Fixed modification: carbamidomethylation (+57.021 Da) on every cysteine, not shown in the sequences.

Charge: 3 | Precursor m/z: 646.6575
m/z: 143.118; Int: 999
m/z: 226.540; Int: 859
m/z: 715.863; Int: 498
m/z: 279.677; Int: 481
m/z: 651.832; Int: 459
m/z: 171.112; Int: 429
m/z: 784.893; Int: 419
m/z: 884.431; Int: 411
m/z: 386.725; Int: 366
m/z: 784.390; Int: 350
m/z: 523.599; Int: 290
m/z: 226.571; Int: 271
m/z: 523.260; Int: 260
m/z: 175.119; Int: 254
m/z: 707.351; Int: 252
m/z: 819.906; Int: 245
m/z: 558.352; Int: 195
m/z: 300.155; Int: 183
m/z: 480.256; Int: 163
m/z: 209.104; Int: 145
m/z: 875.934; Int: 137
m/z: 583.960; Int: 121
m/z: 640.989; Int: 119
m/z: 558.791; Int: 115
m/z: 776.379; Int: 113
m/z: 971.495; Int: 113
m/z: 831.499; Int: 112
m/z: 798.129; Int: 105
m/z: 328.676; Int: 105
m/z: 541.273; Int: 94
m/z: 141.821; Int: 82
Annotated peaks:
175.119 y(1) +R
558.352 y(4) +NRI
279.677 y(4)^2
386.725 y(6)^2 +VD
558.791 y(9)^2 +QTD
651.832 y(10)^2 +W
715.863 y(11)^2 +Q
784.390 y(12)^2 +H
819.906 y(13)^2 +A
884.431 y(14)^2 +E
171.112 b(2) +GI
300.155 b(3) +E
328.676 y(5)-NH3^2
971.495 y(8)-NH3
707.351 y(11)-NH3^2
143.118 a(2)
640.989 prec-NH3^3
209.104 internal-AH
784.893 y(12)^2 isotope
Candidate peptides:
1. GIEAHQWQTDVDNRIR (confidence 99%)
Modified residues: none | Chemical formula: C82H128N28O27 | Theoretical neutral mass: 1936.9504 Da | Mass error: +0.2 ppm | Backbone bonds with an ion: 9 of 15 | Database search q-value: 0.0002 | Neutral mass: 1936.951 Da

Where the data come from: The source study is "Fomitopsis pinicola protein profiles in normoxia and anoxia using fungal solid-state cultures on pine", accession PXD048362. organism=Fomitopsis pinicola. The enzyme used for digestion was trypsin. MS/MS acquired on Orbitrap Exploris 480.